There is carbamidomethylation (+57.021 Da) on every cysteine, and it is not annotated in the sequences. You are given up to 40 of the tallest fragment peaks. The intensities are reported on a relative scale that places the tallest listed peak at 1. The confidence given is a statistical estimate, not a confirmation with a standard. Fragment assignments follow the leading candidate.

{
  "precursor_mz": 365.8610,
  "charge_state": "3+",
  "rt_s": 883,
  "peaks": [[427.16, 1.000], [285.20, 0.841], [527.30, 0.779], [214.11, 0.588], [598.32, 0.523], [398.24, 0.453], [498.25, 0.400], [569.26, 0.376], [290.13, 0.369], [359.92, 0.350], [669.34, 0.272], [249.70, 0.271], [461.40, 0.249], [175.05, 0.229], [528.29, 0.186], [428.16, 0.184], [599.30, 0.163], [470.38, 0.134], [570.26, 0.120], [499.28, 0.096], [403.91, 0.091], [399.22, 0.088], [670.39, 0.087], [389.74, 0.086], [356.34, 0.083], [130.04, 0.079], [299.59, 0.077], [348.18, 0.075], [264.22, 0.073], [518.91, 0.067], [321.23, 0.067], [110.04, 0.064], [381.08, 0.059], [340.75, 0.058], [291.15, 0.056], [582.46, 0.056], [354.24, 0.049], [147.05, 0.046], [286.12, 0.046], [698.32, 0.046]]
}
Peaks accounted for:
m/z 175.05: y1
m/z 290.13: y2
m/z 427.16: y3
m/z 214.11: y3(2+)
m/z 498.25: y4
m/z 249.70: y4(2+)
m/z 569.26: y5
m/z 698.32: y6
m/z 470.38: y8(2+)
m/z 398.24: b3
m/z 527.30: b4
m/z 264.22: b4(2+)
m/z 598.32: b5
m/z 299.59: b5(2+)
m/z 669.34: b6
m/z 403.91: b7(2+)
m/z 340.75: y6-18(2+)
m/z 285.20: b2 or y5(2+)
m/z 461.40: b8(2+) or y8-18(2+)
m/z 359.92: p-18(3+)
m/z 110.04: imm. H
m/z 399.22: b3+i
m/z 428.16: y3+i
m/z 499.28: y4+i
m/z 528.29: b4+i
m/z 570.26: y5+i
m/z 599.30: b5+i
m/z 670.39: b6+i
ID: RQLEAAHDR (prob. 99%)
Mods: none
Explained intensity: 91%
Cleavages seen: 7 of 8
Protein match: UPF0603 protein Rv2345 (Rv2345, P9WFJ5)
Location: 556-564
Species: Mycobacterium tuberculosis

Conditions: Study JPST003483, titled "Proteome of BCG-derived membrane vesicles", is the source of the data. This one is from Mycobacterium tuberculosis variant bovis BCG. Experimental condition: strain: BCG; material: membrane vesicles; extract: SDS-PAGE in-gel tryptic digest. Cleaved with trypsin. Data were collected on LTQ Orbitrap Velos Pro. Fragments were measured at unit resolution, so match them within 0.5 m/z.